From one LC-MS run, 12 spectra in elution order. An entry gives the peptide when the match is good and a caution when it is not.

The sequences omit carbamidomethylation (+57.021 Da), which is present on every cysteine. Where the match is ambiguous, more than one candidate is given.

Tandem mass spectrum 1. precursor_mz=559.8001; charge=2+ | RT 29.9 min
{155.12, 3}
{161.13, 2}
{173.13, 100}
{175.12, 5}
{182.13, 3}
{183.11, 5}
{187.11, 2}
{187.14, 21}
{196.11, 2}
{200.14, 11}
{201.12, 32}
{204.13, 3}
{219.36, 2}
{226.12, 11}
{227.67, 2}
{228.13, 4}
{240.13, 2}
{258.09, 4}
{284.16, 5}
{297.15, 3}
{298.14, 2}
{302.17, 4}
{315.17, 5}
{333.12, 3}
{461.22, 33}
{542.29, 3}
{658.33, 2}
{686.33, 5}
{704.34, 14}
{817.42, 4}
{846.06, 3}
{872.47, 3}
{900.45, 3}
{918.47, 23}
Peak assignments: y(2) = 204.13; y(4) = 461.22; y(6) = 704.34; y(7) = 817.42; y(8) = 918.47; b(2) = 201.12; b(3) = 302.17; y(2)-NH3 = 187.11; y(6)-H2O = 686.33; b(2)-H2O = 183.11; b(3)-H2O = 284.16; a(2) = 173.13; internal PC = 258.09
Top candidate: TVTIS(fo)KPCGK
Certainty: 85%
Runners-up: TVTISK(fo)PCGK, probability 5%
The fragments leave the site open.
Chemical formula: C47H83N13O16S; Measured neutral mass: 1117.586 Da; Stretches of unproven order: T1-V2, S5-K6, P7-C8, G9-K10

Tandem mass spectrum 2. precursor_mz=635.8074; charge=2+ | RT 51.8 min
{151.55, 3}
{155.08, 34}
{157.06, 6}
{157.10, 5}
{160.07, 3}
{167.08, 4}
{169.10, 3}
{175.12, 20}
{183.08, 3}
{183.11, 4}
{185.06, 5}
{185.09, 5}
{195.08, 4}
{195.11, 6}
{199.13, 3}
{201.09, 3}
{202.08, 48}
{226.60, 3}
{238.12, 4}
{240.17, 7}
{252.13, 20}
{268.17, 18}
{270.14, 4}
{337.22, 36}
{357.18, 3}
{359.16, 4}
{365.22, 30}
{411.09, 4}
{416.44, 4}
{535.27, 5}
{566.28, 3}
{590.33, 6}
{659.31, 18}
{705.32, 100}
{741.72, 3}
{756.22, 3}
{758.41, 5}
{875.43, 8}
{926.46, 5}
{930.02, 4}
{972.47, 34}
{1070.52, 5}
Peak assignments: y(1) = 175.12; y(7) = 705.32; y(9) = 875.43; y(10) = 972.47; y(11)++ = 535.27; b(2) = 202.08; y(3)-H2O = 359.16; b(2)-NH3 = 185.06; internal PG = 155.08; internal PS-CO = 157.10; internal PS-H2O = 167.08; internal PS = 185.09; internal PP = 195.11; internal PPG = 252.13; internal PGI = 268.17; internal PPGI = 365.22
Top candidate: SNPPGIPSSGS(fo)SR
Certainty: 10%
Runners-up: SNPPGIPSSGSS(fo)R, probability 10%; SNPPGIPS(fo)SGSSR, probability 10%; SNPPGIPSS(fo)GSSR, probability 10%
The fragments leave the site open.
Measured neutral mass: 1269.600 Da

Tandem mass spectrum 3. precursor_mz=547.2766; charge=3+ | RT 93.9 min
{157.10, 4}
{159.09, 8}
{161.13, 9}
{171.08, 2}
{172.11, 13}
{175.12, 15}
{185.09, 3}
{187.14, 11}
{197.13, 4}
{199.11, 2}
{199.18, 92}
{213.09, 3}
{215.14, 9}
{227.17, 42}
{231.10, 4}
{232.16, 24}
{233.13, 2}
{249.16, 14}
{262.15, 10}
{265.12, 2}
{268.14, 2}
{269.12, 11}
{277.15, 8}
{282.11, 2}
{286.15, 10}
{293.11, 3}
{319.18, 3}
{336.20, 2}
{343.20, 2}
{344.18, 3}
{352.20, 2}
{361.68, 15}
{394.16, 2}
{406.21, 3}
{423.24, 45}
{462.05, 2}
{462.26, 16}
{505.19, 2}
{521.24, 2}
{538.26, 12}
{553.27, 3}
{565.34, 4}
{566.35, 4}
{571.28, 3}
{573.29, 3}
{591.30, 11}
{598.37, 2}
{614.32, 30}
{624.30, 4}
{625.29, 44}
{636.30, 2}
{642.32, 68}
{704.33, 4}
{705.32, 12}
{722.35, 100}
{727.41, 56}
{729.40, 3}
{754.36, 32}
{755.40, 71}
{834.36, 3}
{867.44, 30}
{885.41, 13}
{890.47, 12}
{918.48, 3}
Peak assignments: y(2) = 336.20; y(3) = 423.24; y(4) = 538.26; y(5) = 625.29; y(6) = 722.35; y(6)++ = 361.68; y(7) = 885.41; b(2) = 286.15; b(5) = 571.28; b(6) = 642.32; b(7) = 755.40; y(1)-NH3 = 172.11; y(2)-NH3 = 319.18; y(3)-NH3 = 406.21; y(4)-NH3 = 521.24; y(6)-H2O = 704.33; y(6)-NH3 = 705.32; b(2)-H2O = 268.14; b(2)-NH3 = 269.12; b(5)-H2O = 553.27; b(6)-H2O = 624.30; a(6) = 614.32; a(7) = 727.41; internal PS-CO = 157.10; internal PS = 185.09; internal PT = 199.11; internal IY-CO = 249.16; internal IY = 277.15
Top candidate: ERPTSAIYPSDSFR(me)
Certainty: 80%
Measured neutral mass: 1638.808 Da

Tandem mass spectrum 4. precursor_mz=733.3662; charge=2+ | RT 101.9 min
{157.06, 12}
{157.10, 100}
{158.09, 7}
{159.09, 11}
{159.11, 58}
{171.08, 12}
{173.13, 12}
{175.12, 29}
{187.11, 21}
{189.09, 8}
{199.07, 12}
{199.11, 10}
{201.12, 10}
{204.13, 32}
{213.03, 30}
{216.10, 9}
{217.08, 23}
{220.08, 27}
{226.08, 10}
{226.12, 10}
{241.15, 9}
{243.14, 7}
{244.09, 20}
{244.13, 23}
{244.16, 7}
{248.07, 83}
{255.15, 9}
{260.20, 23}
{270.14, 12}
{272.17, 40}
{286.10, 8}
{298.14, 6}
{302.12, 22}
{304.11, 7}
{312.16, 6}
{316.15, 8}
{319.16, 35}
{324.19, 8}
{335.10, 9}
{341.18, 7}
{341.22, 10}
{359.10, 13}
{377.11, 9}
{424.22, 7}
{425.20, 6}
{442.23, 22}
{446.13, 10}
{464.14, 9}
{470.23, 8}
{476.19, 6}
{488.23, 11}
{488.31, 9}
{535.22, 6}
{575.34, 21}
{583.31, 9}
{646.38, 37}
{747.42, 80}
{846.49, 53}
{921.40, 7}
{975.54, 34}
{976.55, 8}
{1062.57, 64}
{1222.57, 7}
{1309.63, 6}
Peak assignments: y(2) = 260.20; y(4) = 488.31; y(5) = 575.34; y(6) = 646.38; y(7) = 747.42; y(8) = 846.49; y(9) = 975.54; y(10) = 1062.57; y(12) = 1309.63; b(2) = 157.10; b(3) = 244.13; b(3)-H2O = 226.12; internal SEV-H2O = 298.14; internal SEV = 316.15; internal SCS = 335.10; internal CSE-H2O = 359.10; internal CSE = 377.11; internal SCSE = 464.14
Top candidate: GVSCSEVTASS(fo)LIK
Certainty: 80%
Runners-up: GVSCSEVTAS(fo)SLIK, probability 5%
The fragments leave the site open.
Measured neutral mass: 1464.718 Da

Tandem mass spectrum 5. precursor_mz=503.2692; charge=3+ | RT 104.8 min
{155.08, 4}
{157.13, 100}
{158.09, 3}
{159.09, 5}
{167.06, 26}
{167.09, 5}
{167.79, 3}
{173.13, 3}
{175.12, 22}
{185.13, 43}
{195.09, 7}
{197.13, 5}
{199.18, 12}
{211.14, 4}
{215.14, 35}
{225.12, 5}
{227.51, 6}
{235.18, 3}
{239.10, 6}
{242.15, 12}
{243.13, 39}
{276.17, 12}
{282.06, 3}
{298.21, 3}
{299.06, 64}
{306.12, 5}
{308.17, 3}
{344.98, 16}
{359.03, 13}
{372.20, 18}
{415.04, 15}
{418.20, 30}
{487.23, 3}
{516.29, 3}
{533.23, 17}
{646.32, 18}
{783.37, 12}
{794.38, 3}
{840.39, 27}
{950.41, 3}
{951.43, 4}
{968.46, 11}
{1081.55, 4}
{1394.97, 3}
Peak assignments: y(1) = 175.12; y(4) = 418.20; y(5) = 533.23; y(6) = 646.32; y(7) = 783.37; y(8) = 840.39; y(9) = 968.46; y(10) = 1081.55; b(2) = 185.13; b(3) = 298.21; y(1)-NH3 = 158.09; y(9)-NH3 = 951.43; a(2) = 157.13; internal GH-CO = 167.09; internal GH = 195.09; internal LE-CO = 215.14; internal LE-H2O = 225.12; internal LQ = 242.15; internal LE = 243.13; internal GHL = 308.17
Top candidate: ALLELQGHLDGAS(fo)R
Certainty: 85%
Chemical formula: C64H106N20O22; Measured neutral mass: 1506.786 Da; Stretches of unproven order: A1-L2, G11-S13

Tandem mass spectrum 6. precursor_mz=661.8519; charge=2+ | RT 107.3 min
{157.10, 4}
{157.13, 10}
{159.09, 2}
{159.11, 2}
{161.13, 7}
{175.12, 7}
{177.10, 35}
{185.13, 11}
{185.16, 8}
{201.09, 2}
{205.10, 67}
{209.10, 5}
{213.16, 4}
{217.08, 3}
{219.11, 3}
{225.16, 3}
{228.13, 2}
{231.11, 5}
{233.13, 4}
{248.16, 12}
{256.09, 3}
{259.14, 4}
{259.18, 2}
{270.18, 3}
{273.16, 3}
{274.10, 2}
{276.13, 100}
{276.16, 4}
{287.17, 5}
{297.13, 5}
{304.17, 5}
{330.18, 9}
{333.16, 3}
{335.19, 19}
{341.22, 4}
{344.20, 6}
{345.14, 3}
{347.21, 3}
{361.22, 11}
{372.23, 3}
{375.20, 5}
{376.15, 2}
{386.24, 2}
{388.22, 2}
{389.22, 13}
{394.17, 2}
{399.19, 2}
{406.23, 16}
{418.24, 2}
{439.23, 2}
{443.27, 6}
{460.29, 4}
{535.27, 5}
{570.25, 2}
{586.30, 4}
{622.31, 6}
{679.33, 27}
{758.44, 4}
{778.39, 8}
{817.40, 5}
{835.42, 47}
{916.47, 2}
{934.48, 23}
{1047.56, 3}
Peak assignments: none made
Top candidate: unassigned
Measured neutral mass: 1321.689 Da

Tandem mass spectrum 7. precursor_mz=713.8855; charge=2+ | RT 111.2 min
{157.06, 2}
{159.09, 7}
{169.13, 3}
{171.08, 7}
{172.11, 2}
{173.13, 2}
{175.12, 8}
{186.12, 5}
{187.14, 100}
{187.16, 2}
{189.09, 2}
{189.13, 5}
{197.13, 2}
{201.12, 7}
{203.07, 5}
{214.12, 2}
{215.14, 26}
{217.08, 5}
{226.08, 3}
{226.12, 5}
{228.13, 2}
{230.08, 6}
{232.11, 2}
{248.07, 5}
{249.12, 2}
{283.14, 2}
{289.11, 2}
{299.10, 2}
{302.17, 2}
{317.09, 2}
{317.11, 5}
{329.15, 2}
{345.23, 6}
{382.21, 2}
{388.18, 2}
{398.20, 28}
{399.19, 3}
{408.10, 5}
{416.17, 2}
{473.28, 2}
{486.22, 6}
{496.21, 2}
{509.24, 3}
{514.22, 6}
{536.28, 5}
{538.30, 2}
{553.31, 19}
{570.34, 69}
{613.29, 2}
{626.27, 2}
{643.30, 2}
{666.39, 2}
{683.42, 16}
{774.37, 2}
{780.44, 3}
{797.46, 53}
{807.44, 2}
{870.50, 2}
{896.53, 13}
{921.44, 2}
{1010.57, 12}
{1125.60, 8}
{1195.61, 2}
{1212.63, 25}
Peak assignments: y(1) = 189.13; y(3) = 345.23; y(4) = 473.28; y(5) = 570.34; y(6) = 683.42; y(7) = 797.46; y(8) = 896.53; y(9) = 1010.57; y(10) = 1125.60; y(11) = 1212.63; b(2) = 215.14; b(3) = 302.17; y(1)-NH3 = 172.11; y(5)-NH3 = 553.31; y(6)-NH3 = 666.39; y(7)-NH3 = 780.44; y(11)-NH3 = 1195.61; b(2)-H2O = 197.13; b(5)-NH3 = 514.22; b(6)-NH3 = 613.29; a(2) = 187.14; internal LS-CO = 173.13; internal NV-CO = 186.12; internal LS = 201.12; internal SD = 203.07; internal NV = 214.12; internal PQ = 226.12; internal NL = 228.13; internal DN = 230.08; internal PQG = 283.14; internal SDN-H2O = 299.10; internal SDN = 317.11; internal DNV = 329.15; internal PQGV = 382.21; internal SDNV = 416.17
Top candidate: TLSDNVNLPQGVR(me)
Certainty: 90%
Chemical formula: C60H103N19O21; Measured neutral mass: 1425.756 Da; Stretches of unproven order: T1-L2, G11-V12

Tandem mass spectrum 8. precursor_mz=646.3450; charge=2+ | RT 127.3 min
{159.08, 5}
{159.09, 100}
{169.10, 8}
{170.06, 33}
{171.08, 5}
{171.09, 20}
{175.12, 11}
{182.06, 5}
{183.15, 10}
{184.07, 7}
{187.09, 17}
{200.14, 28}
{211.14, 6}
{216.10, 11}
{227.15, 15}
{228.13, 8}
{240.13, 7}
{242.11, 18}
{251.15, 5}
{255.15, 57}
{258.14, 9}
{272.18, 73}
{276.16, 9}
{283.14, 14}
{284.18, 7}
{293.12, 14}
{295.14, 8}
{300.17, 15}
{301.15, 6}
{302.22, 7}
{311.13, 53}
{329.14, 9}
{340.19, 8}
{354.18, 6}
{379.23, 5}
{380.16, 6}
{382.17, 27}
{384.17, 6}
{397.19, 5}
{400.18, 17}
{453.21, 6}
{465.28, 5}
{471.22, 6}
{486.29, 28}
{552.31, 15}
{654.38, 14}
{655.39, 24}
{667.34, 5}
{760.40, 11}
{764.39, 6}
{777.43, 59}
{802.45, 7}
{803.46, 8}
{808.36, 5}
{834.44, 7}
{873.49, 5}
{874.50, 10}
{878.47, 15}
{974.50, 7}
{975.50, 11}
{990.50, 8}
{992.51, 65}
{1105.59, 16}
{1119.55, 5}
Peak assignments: y(2) = 302.22; y(3) = 465.28; y(6) = 777.43; y(7) = 878.47; y(8) = 992.51; y(9) = 1105.59; b(2) = 300.17; y(6)-NH3 = 760.40; y(8)-H2O = 974.50; y(8)-NH3 = 975.50; b(3)-NH3 = 397.19; a(2) = 272.18; imm. W = 159.09
Top candidate: WLNTPNTYLR(me)
Certainty: 60%
Measured neutral mass: 1290.675 Da

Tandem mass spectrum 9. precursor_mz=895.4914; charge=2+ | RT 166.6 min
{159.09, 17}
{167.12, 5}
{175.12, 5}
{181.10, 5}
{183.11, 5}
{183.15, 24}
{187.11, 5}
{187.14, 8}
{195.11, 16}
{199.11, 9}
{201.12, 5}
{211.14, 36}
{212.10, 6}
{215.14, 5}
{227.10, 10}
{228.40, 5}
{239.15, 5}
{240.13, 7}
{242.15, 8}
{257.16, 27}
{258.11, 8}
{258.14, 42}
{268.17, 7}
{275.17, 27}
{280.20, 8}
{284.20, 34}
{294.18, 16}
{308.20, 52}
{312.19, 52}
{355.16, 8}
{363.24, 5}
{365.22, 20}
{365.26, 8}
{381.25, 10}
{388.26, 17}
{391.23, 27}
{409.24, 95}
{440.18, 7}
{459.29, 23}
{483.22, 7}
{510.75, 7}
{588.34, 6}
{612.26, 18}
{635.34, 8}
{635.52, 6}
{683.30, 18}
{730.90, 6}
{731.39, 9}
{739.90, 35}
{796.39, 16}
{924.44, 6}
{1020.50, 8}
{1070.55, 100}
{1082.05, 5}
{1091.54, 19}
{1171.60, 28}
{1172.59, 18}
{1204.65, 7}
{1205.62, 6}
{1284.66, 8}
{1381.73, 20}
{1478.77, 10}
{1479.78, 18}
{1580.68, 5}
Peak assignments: y(2) = 275.17; y(3) = 388.26; y(4) = 459.29; y(5) = 588.34; y(9) = 1070.55; y(10) = 1171.60; y(12) = 1381.73; y(13) = 1478.77; y(13)++ = 739.90; b(2) = 199.11; b(3) = 312.19; b(4) = 409.24; y(2)-H2O = 257.16; y(2)-NH3 = 258.14; y(13)-NH3++ = 731.39; b(2)-H2O = 181.10; b(3)-H2O = 294.18; b(4)-H2O = 391.23; a(3) = 284.20; a(4) = 381.25; internal PP-CO = 167.12; internal LP-CO = 183.15; internal LT-CO = 187.14; internal PP = 195.11; internal LP = 211.14; internal LT = 215.14; internal PE = 227.10; internal LQ = 242.15; internal EQ = 258.11; internal GLP = 268.17; internal LPP = 308.20; internal PEQ = 355.16; internal GLPP = 365.22; internal PEQQ = 483.22; internal PEQQE = 612.26; internal PPLTPE = 635.34; internal PEQQEA = 683.30
Top candidate: (fo)-LGLPPLTPEQQEALQK
Certainty: 85%
Chemical formula: C80H132N20O26; Measured neutral mass: 1788.968 Da; Stretches of unproven order: L1-G2, P5-L6, P8-Q11, Q15-K16

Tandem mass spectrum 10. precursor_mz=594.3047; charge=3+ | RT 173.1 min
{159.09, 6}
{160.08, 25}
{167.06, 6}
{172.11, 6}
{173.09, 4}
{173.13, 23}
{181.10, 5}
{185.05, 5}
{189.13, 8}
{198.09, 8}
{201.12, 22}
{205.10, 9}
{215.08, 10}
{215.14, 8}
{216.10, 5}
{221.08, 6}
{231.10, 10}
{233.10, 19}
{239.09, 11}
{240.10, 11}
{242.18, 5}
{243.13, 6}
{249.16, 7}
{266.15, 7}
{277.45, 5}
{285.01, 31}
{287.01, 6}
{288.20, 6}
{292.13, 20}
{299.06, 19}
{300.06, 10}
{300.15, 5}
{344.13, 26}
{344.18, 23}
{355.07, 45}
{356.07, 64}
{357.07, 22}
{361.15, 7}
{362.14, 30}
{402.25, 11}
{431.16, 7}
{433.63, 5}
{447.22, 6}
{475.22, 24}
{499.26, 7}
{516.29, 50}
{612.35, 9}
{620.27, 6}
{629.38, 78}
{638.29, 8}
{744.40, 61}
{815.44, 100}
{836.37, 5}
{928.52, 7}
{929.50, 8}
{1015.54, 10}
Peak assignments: y(1) = 189.13; y(2) = 288.20; y(3) = 402.25; y(4) = 516.29; y(5) = 629.38; y(6) = 744.40; y(7) = 815.44; y(8) = 928.52; y(9) = 1015.54; b(2) = 233.10; b(3) = 362.14; b(4) = 475.22; b(5) = 638.29; y(1)-NH3 = 172.11; y(4)-NH3 = 499.26; y(5)-NH3 = 612.35; b(2)-H2O = 215.08; b(3)-H2O = 344.13; b(5)-H2O = 620.27; a(2) = 205.10; a(4) = 447.22; internal SL-CO = 173.13; internal QS-H2O = 198.09; internal SL = 201.12; internal EL-CO = 215.14; internal QS = 216.10; internal TE = 231.10; internal EL = 243.13; internal YQ = 292.13; internal LAD = 300.15; internal TEL = 344.18
Top candidate: MTELYQSLADLNNVR(me)
Certainty: 90%
Chemical formula: C76H125N21O26S; Measured neutral mass: 1779.892 Da; Stretches of unproven order: M1-T2

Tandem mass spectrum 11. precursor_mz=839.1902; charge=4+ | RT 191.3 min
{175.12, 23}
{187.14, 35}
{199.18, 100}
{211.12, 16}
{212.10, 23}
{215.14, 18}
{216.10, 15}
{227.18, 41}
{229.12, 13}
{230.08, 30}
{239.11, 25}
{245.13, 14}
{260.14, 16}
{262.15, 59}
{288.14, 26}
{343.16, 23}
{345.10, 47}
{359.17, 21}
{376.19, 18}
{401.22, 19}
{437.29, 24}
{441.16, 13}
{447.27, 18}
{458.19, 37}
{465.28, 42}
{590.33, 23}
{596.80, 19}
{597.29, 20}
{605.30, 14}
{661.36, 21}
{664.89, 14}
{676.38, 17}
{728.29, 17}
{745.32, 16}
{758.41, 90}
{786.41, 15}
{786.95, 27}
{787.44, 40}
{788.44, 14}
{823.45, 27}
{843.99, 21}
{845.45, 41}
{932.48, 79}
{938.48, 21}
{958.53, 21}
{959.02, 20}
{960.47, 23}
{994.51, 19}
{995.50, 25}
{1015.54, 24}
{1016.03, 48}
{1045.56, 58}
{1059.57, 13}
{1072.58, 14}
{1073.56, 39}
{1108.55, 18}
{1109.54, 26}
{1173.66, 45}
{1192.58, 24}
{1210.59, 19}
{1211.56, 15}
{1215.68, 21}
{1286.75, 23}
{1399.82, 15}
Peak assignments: none made
Top candidate: no confident match
Measured neutral mass: 3352.732 Da

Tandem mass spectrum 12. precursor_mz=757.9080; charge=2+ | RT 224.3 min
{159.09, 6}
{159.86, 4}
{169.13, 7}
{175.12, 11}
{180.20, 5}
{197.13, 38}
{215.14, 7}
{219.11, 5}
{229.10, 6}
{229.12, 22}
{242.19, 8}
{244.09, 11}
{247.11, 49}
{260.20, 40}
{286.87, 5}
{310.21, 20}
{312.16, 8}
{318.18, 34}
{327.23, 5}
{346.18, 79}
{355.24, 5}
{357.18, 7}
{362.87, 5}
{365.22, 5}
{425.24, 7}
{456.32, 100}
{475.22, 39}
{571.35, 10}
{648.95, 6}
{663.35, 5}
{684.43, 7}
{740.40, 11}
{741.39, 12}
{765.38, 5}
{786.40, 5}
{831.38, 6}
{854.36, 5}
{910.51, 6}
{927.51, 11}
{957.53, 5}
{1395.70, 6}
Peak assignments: y(2) = 260.20; y(4) = 456.32; y(5) = 571.35; y(6) = 684.43; y(8) = 927.51; b(2) = 247.11; b(3) = 346.18; b(4) = 475.22; b(7) = 831.38; y(2)-H2O = 242.19; b(2)-H2O = 229.10; a(2) = 219.11; a(3) = 318.18; internal PV-CO = 169.13; internal PV = 197.13; internal VE = 229.12; internal NE = 244.09; internal PVL = 310.21; internal DPV = 312.16; internal ELN = 357.18; internal LDPV = 425.24
Top candidate: (fo)-FAVELNELDPVLK
Certainty: 90%
Chemical formula: C70H111N15O22; Measured neutral mass: 1513.801 Da; Stretches of unproven order: F1-A2, N6-E7, P10-V11, L12-K13

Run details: The sample was obtained from Mus musculus. Peptides were generated by digestion with trypsin. Tandem mass spectra were obtained on Q Exactive by means of HCD fragmentation.